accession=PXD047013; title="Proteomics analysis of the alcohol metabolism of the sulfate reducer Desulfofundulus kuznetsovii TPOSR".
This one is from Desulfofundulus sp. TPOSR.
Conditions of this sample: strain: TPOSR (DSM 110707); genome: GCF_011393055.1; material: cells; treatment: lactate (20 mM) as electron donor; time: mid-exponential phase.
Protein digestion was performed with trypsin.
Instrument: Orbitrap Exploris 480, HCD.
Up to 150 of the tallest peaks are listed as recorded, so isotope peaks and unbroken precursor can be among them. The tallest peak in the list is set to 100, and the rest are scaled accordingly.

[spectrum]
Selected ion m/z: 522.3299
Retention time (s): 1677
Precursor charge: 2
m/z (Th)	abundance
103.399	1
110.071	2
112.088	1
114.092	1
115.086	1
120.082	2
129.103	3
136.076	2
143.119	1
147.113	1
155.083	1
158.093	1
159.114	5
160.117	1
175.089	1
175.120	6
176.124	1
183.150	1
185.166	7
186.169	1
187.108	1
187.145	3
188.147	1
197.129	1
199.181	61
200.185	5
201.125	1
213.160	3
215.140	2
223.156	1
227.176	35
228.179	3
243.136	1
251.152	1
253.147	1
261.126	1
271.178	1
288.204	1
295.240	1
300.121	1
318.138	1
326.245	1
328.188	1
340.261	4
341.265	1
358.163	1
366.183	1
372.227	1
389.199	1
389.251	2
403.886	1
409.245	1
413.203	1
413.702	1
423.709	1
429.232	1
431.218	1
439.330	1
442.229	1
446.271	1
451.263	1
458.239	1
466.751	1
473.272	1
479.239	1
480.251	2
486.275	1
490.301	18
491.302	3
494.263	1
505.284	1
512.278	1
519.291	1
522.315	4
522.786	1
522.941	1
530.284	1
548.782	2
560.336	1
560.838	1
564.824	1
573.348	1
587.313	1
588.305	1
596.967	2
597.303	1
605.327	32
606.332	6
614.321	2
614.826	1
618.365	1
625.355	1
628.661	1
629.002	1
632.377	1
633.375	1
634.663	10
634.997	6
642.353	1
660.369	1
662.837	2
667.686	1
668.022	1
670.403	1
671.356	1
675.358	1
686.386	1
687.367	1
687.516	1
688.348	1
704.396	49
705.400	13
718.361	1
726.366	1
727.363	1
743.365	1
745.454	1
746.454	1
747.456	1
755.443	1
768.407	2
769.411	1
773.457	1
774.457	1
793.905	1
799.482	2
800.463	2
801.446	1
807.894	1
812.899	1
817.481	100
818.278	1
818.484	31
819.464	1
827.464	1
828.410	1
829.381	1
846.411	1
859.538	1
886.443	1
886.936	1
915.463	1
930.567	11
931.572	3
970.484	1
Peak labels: 817.481 -> y7, 199.181 -> a2, 704.396 -> y6, 227.176 -> b2, 605.327 -> y5, 818.484 -> y7+i, 490.301 -> y4, 705.400 -> y6+i, 930.567 -> y8, 185.166 -> internal IV-CO, 175.120 -> y1, 606.332 -> y5+i, 200.185 -> a2+i, 340.261 -> b3, 931.572 -> y8+i, 187.145 -> internal TL-CO, 213.160 -> internal IV, 228.179 -> b2+i, 491.302 -> y4+i, 215.140 -> internal TL, 389.251 -> y3, 288.204 -> y2, 271.178 -> y2-NH3, 686.386 -> y6-H2O, 587.313 -> y5-H2O, 588.305 -> y5-NH3, 328.188 -> internal IVD, 687.367 -> y6-NH3, 372.227 -> y3-NH3, 158.093 -> y1-NH3, 112.088 -> imm(R-NH3), 186.169 -> internal IV-CO+i, 341.265 -> b3+i, 326.245 -> internal IIV, 473.272 -> y4-NH3, 431.218 -> internal DTTL, 409.245 -> y7^2, 188.147 -> internal TL-CO+i, 197.129 -> internal TL-H2O, 176.124 -> y1+i, 439.330 -> b4
Proposed sequence: IIIVDTTLR
P(correct): 0.99
Mods: none; Molecular formula: C47H86N12O14; Precursor mass error: +6.3 ppm; Matched intensity: 80%; Bonds covered: 8 of 8